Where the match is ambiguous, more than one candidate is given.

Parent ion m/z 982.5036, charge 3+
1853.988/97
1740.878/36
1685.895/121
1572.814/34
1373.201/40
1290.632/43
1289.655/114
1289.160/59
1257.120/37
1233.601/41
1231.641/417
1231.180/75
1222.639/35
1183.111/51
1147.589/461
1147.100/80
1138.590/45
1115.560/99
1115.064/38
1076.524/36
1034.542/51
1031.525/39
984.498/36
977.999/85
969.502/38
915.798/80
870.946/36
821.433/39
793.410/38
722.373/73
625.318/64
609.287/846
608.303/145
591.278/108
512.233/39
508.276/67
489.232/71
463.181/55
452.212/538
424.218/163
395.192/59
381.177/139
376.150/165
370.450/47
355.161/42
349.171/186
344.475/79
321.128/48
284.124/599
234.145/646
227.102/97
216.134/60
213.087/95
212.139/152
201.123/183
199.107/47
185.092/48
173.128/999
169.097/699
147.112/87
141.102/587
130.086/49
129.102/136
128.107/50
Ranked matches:
- SIPADPAPELGLDTSRPIMYVLPYN[Deamidated]SK [0.99]
Mods: deamidation on N25
Monoisotopic mass: 2944.4892 Da
Precursor mass error: -0.1 ppm
Bond coverage: 16 of 26
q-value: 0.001
Measured neutral mass: 2944.489 Da
Order taken from the database: S1-I2, P3-A4, P8-E9, G11-I18
Ion assignments:
  129.10 y1-H2O
  130.09 y1-NH3
  141.10 PA-CO internal
  147.11 y1
  169.10 PA internal
  173.13 a2
  185.09 DP-CO internal
  199.11 PE-CO internal
  201.12 b2
  213.09 DP internal
  216.13 y2-H2O
  227.10 PE internal
  234.15 y2
  284.12 PAD internal
  349.17 y3
  355.16 ADPA internal
  376.15 PYN[Deamidated] internal
  381.18 PADP internal
  395.19 PAPE internal
  452.21 PADPA internal
  463.18 PYN[Deamidated]S internal
  489.23 LPYN[Deamidated] internal
  508.28 PAPEL internal
  512.23 y4
  591.28 y5-H2O
  609.29 y5
  625.32 PELGLD internal
  722.37 y6
  821.43 y7
  915.80 y25(3+)
  969.50 y17-NH3(2+)
  978.00 y17(2+)
  984.50 y8
  1034.54 y18(2+)
  1115.56 y9
  1138.59 y20-H2O(2+)
  1147.59 y20(2+)
  1183.11 y21(2+)
  1222.64 y22-H2O(2+)
  1231.64 y22(2+)
  1289.16 y23(2+)
  1289.66 y23(2+) isotope
  1290.63 b24-NH3(2+)
  1373.20 y25(2+)

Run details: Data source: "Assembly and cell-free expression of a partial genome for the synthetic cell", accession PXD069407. Sample conditions: material: cell-free expression reaction (PURE system); time: 16 h at 37 °C; extract: tryptic digest. Cleavage enzyme: trypsin. Note that the instrument was Q Exactive.